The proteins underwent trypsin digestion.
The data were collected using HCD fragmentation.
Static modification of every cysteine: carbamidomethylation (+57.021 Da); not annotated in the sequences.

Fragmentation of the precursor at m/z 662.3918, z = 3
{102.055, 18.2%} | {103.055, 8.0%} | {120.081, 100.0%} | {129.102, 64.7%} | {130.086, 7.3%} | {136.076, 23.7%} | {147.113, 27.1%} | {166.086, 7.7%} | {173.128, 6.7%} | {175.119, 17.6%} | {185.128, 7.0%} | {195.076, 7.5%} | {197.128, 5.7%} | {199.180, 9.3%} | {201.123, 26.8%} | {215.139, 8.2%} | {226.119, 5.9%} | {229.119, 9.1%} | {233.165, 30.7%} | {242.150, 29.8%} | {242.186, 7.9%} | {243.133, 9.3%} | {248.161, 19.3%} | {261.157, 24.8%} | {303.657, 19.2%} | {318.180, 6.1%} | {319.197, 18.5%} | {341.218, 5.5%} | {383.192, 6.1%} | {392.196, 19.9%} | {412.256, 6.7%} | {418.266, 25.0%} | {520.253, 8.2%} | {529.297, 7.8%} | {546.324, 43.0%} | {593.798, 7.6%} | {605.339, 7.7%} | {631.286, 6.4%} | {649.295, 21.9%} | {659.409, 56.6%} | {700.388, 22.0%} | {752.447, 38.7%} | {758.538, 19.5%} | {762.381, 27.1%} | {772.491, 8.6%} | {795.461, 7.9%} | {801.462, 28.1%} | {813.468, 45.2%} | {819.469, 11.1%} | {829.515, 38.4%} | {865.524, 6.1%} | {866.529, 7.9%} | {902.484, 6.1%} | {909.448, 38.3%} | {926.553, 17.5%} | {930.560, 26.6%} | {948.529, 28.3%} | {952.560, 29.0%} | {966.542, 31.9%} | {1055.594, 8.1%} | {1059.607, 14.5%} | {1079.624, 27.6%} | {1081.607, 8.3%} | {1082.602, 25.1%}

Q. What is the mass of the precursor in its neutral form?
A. 1984.154 Da. Working: subtract the proton mass 1.00728 from the m/z, then multiply by 3.

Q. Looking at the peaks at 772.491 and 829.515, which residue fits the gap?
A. They sit 57.024 apart, and that matches glycine (G) (residue mass 57.021).

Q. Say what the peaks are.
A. 147.113 [y1], 248.161 [y2], 319.197 [y3], 418.266 [y4], 546.324 [y5], 659.409 [y6], 772.491 [y7], 829.515 [y8], 930.560 [y9], 1059.607 [y10], 242.186 [b2], 700.388 [b6], 813.468 [b7], 926.553 [b8], 1055.594 [b9], 129.102 [y1-H2O], 130.086 [y1-NH3], 201.123 [y4-NH3²⁺], 529.297 [y5-NH3], 795.461 [b7-H2O], 341.218 [internal IQV], 412.256 [internal GLIQ], 102.055 [Imm-E]

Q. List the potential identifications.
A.
  LKTVEELLETGLIQVATK	99%

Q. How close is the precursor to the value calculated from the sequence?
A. The deviation from the calculated m/z of 662.3891 is +4.0 ppm.

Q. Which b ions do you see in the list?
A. b2, b6, b7, b8 and b9.

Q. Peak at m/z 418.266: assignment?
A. m/z: 418.266 | Ion: y4 | Description: the last 4 residues (VATK), charge 1+